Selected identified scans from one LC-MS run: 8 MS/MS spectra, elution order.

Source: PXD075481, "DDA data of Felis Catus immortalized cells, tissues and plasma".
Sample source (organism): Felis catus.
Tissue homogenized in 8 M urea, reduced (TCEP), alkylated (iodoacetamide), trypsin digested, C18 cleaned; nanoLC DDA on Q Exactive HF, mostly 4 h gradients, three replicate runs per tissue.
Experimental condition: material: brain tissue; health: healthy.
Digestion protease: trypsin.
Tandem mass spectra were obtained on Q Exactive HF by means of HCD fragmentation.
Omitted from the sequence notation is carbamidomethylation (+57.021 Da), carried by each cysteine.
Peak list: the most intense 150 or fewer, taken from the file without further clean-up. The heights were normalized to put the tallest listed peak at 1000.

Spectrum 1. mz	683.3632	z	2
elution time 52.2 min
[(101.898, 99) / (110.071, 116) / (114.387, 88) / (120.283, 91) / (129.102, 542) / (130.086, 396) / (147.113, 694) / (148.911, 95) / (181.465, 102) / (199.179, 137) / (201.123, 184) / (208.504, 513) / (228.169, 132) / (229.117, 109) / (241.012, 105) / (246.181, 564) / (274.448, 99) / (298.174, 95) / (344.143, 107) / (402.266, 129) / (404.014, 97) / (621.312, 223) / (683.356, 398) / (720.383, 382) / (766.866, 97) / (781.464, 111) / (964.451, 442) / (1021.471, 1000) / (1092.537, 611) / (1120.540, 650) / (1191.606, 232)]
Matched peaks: y1 +K 147.11; y2 +V 246.18; y4 +GV 402.27; b5 621.31; b6 +V 720.38; b8 +ED 964.45; b9 +G 1021.47; b10 +V 1120.54; y1-H2O 129.10; y1-NH3 130.09; y2-H2O 228.17; y11-H2O 1191.61; prec^2 683.36; int. VE-CO 201.12; int. VE 229.12; int. VED 344.14
Top candidate: RFSMVVEDGVVK
Confidence in the match: 99%
PTMs: none | Order taken from the database: R1-V5, E7-D8

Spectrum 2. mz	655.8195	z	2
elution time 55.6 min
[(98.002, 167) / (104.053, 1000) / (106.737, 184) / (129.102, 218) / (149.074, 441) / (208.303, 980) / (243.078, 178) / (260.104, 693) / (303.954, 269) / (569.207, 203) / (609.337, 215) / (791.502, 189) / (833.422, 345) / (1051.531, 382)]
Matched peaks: y5 609.34; y7 +SH 833.42; y9 +AF 1051.53; b2 +MQ 260.10; b2-NH3 243.08; imm M 104.05
Top candidate: MQAFSHSFSIR
Confidence in the match: 90%
PTMs: none | Order taken from the database: M1-Q2, A3-F4, S5-H6, S7-R11

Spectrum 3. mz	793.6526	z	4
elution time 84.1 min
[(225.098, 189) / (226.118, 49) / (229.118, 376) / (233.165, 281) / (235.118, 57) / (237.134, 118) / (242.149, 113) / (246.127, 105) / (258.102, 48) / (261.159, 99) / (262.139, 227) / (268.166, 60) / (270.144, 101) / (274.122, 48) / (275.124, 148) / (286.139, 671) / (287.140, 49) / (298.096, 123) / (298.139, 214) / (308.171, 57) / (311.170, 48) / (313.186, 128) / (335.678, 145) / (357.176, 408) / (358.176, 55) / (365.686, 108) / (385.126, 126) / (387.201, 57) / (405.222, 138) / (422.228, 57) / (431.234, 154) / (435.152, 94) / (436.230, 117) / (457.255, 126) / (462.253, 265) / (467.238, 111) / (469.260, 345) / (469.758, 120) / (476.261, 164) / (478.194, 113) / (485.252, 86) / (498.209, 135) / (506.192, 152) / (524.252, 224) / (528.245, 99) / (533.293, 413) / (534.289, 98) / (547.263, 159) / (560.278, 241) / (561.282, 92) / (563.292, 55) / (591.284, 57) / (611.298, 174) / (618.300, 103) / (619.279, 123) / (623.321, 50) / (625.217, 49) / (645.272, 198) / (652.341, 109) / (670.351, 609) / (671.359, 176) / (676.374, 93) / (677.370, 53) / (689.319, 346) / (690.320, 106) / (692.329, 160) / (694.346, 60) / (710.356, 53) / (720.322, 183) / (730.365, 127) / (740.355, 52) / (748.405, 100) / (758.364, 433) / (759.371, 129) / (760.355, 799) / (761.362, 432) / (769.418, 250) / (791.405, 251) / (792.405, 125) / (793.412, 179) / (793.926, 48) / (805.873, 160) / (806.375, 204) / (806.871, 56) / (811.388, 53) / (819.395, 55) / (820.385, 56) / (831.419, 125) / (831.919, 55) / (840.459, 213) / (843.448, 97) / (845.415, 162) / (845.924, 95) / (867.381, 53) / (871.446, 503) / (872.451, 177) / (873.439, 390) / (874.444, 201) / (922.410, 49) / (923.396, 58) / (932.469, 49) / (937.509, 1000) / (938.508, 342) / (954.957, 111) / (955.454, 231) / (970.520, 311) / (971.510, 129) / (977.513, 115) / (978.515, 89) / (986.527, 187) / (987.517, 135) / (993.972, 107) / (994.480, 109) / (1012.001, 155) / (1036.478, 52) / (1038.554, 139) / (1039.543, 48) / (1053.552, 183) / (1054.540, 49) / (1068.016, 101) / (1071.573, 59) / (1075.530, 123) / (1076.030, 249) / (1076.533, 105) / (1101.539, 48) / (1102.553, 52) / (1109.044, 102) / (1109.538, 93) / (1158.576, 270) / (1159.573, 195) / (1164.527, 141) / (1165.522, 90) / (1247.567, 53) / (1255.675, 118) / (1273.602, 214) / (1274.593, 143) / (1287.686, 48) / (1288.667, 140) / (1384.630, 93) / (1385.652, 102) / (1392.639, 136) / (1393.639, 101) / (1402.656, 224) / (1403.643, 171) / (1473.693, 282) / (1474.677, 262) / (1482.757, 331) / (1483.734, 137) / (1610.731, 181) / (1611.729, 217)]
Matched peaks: y2 +DK 262.14; y4 +SL 462.25; y5 +A 533.29; y6 +H 670.35; y6^2 335.68; y7 +V 769.42; y8 +A 840.46; y9 +P 937.51; y9^2 469.26; y10 +T 1038.55; y14 1482.76; y20^2 1101.54; b2 +FL 261.16; b4 +SH 485.25; b5 +C 645.27; b6 +L 758.36; b7 +L 871.45; b7^2 436.23; b8 +V 970.52; b9 +T 1071.57; b11 +LA 1255.68; b14^2 +CHH 845.42; b17^2 +PAE 993.97; y6-H2O 652.34; b4-H2O 467.24; b6-H2O 740.36; b9-H2O 1053.55; b19-H2O^2 1109.04; a2 233.17; a4 457.26; a6 730.37; a7 843.45; int. PAV 268.17; int. TPA 270.14; int. PAE 298.14; int. AVH 308.17; int. SHC 385.13; int. PAVH 405.22; int. CHH 435.15; int. PAVHA 476.26; int. LSHC 498.21; int. ACHH 506.19; int. PAVHAS 563.29; y9^2 13C 469.76; y6 13C 671.36; b6 13C 759.37; b14^2 13C 845.92; b7 13C 872.45; y9 13C 938.51; b17^2 13C 994.48; b19-H2O^2 13C 1109.54
Top candidate: FLSHCLLVTLACHHPAEFTPAVHASLDK
Confidence in the match: 99%
PTMs: only the fixed ones | Order taken from the database: F1-L2, S3-H4, L10-A11, C12-H14, P15-E17, S25-L26, D27-K28

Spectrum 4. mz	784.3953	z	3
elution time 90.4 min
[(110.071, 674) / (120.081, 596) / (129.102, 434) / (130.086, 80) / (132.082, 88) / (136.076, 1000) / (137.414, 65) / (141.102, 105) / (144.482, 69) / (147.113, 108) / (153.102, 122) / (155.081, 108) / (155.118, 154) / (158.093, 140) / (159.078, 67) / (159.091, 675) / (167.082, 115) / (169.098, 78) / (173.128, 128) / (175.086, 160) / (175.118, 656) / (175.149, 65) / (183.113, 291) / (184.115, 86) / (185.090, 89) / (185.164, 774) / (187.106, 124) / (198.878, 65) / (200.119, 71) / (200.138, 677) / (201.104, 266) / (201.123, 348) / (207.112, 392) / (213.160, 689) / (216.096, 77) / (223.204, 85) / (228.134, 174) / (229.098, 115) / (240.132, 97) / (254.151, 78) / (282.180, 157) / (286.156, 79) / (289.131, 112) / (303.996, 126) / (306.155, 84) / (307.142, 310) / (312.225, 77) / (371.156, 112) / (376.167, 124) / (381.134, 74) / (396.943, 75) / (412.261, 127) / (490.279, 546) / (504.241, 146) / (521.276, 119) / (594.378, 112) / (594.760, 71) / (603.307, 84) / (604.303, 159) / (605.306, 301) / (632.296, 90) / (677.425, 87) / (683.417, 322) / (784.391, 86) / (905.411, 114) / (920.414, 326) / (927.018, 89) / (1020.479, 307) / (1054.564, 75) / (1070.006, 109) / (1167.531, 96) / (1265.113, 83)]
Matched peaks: y1 +R 175.12; y2 +M 306.16; y4 +AL 490.28; y5 +D 605.31; y10 1167.53; y17^2 920.41; y19^2 +SL 1020.48; y20^2 +V 1070.01; b2 +VL 213.16; b3 +V 312.23; y1-NH3 158.09; y2-NH3 289.13; a2 185.16; prec^3 784.39; int. SAG 216.10; imm Y 136.08
Top candidate: VLVSLSAGGRDEGNYLDDALMR
Confidence in the match: 90%
PTMs: none | Order taken from the database: V1-L2, S4-L5, S6-E12, G13-D17, A19-L20

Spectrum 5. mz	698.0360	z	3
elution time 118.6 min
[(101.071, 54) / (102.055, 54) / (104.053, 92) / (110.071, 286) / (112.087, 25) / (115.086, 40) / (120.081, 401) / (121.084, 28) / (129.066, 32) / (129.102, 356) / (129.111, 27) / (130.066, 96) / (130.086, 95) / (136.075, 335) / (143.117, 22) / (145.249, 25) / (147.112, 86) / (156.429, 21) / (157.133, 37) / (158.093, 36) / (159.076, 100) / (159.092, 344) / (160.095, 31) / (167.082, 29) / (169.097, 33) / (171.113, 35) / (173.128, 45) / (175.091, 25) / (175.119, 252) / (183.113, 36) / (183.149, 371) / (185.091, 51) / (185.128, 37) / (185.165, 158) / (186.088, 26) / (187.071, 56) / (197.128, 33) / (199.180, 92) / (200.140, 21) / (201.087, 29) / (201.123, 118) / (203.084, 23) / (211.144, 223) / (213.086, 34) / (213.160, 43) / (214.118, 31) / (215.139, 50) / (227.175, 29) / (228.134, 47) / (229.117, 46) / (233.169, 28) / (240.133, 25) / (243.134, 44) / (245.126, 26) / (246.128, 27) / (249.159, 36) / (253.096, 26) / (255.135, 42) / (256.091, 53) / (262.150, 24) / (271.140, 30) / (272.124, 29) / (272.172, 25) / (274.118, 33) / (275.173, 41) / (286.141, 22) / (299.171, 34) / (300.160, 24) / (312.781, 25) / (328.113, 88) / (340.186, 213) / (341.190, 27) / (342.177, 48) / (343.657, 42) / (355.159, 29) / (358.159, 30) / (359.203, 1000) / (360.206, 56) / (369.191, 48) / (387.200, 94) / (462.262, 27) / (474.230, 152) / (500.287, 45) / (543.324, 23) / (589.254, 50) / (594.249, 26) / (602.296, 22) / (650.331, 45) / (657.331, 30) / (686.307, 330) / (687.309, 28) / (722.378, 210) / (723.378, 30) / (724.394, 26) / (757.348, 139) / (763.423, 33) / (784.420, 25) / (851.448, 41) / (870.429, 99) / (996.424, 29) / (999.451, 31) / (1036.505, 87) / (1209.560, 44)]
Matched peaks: y1 +R 175.12; y2 +S 262.15; y3 +P 359.20; y4 +D 474.23; y5 +D 589.25; y6 +P 686.31; y6^2 343.66; y7 +A 757.35; y8 +I 870.43; b2 +IS 201.12; b3 +W 387.20; b4 +L 500.29; b7 +LNG 784.42; y1-NH3 158.09; y2-NH3 245.13; y3-H2O 341.19; y3-NH3 342.18; b2-H2O 183.11; b3-H2O 369.19; a2 173.13; int. NGV 271.14; int. PDD 328.11; int. PIE 340.19; imm E 102.06; imm R-NH3 112.09; imm W 159.09; imm W 13C 160.10; y3 13C 360.21; y6 13C 687.31
Top candidate: ISWLLNGVPIEIAPDDPSR
Confidence in the match: 99%
PTMs: none | Order taken from the database: I1-S2, L5-G7, V8-E11

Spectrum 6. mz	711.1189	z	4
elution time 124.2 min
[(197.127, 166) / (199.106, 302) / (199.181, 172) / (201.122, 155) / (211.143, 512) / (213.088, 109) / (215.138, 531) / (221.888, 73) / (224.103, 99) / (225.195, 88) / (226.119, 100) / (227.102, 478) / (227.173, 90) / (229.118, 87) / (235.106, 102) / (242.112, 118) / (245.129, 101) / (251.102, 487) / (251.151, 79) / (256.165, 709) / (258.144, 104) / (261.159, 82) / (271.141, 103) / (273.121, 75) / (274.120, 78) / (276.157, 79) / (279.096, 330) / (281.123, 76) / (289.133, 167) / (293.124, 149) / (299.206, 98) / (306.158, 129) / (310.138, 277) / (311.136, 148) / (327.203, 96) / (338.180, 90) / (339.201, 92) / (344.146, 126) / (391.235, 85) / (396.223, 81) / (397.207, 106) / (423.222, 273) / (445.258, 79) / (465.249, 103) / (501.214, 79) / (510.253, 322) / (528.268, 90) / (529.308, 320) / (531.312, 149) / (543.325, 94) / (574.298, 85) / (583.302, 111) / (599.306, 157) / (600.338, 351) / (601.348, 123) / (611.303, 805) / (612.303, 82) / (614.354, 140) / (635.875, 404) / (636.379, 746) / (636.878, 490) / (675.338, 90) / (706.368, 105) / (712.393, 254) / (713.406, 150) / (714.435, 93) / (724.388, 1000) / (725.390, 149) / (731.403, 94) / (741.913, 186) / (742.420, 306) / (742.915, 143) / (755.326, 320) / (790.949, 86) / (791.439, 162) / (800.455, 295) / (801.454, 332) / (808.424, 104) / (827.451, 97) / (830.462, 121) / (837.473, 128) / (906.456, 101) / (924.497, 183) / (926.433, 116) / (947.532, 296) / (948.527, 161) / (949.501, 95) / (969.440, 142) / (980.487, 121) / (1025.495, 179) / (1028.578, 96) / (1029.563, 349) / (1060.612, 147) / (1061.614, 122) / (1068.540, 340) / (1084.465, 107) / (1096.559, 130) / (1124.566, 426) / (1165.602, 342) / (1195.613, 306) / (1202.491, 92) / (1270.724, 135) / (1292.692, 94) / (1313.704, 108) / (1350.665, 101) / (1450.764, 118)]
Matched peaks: y2 +EK 276.16; y3 +F 423.22; y4 +S 510.25; y5 +T 611.30; y5^2 306.16; y6 +L 724.39; y7 +L 837.47; y8 +S 924.50; y10 +GS 1068.54; y11 +P 1165.60; y11^2 583.30; b3 +AAL 256.17; b4 +A 327.20; b15 1450.76; y2-H2O 258.14; y6-H2O 706.37; y11-H2O^2 574.30; a4 299.21; int. PGS-H2O 224.10; int. PGS 242.11; y5 13C 612.30; y6 13C 725.39
Top candidate: AALAGGTTMIIDHVVPEPGSSLLTSFEK
Confidence in the match: 90%
PTMs: none | Order taken from the database: A1-L3, G5-V15, P16-E17, G19-S20, E27-K28

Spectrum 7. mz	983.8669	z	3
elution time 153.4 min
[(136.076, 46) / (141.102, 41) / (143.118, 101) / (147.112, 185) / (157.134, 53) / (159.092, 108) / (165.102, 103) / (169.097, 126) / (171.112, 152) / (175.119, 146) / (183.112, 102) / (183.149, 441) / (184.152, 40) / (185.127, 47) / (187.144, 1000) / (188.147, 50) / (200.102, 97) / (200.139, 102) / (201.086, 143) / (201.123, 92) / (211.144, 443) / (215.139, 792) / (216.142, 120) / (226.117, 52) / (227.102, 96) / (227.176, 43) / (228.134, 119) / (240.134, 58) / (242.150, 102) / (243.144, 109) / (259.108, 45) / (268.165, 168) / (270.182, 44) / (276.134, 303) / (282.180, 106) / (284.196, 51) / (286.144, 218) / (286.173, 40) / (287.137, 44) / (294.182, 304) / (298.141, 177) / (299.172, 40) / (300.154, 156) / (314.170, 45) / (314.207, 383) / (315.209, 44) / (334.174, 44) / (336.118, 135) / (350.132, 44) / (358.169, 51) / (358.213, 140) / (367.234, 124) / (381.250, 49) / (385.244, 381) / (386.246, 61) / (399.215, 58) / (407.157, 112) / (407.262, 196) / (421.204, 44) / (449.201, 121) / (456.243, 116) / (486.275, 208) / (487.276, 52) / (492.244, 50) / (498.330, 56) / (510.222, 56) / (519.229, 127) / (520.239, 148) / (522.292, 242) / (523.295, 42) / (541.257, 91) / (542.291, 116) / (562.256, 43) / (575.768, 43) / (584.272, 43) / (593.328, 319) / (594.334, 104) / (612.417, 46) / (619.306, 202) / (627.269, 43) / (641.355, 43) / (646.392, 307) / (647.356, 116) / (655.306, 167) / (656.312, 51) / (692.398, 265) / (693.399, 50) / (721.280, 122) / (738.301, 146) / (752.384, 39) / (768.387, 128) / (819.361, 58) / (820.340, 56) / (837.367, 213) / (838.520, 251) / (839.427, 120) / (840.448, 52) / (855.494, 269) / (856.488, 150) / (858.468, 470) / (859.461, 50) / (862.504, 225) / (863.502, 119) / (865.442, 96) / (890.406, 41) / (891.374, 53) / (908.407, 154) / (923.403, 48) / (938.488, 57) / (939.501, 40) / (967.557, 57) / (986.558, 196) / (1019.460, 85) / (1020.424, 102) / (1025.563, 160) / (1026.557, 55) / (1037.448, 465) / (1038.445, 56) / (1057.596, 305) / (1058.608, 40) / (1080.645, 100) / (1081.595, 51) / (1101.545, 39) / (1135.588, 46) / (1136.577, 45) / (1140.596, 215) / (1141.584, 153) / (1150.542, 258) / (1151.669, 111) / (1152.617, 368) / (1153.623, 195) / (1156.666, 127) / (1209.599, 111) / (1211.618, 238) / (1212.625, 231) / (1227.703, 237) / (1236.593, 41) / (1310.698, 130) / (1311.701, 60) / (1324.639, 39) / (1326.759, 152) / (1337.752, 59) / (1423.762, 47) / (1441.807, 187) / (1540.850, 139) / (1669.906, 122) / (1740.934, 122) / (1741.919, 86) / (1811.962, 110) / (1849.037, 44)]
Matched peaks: y1 +R 175.12; y5 612.42; y7 +PE 838.52; y8 +E 967.56; y9 +L 1080.65; y10 +A 1151.67; y11 +W 1337.75; y16 1849.04; b2 +AP 169.10; b3 +A 240.13; b12 1101.55; a2 141.10; imm W 159.09
Top candidate: APALGGSFTGLEPMGLLWALEPEKPLVR
Confidence in the match: 90%
PTMs: none | Order taken from the database: A1-P2, L4-E12, P13-L17, P22-E23, K24-V27
Apparently also in the isolation window: TIVAINKDPEAPIFQVADYGIVADLFK (3+), giving y1 147.11; b2 215.14; y2 294.18; b3 314.21; b4 385.24; y3 407.26; b5 498.33; y4 522.29; y5 593.33; y6 692.40; b8 855.49; y8 862.50; y9 1025.56; y10 1140.60; b11 1152.62; y12 1310.70

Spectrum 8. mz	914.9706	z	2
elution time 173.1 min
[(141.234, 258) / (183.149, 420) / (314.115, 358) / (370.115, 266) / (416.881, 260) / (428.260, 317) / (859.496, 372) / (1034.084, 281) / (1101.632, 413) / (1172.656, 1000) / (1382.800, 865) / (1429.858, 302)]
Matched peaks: y8 859.50; y10 +EL 1101.63; y11 +A 1172.66; y13 +PI 1382.80; b3-H2O 314.12
Top candidate: EAMDPIAELLSQLSGVR
Confidence in the match: 90%
PTMs: none | Order taken from the database: E1-D4, P5-I6, E8-L9, L10-R17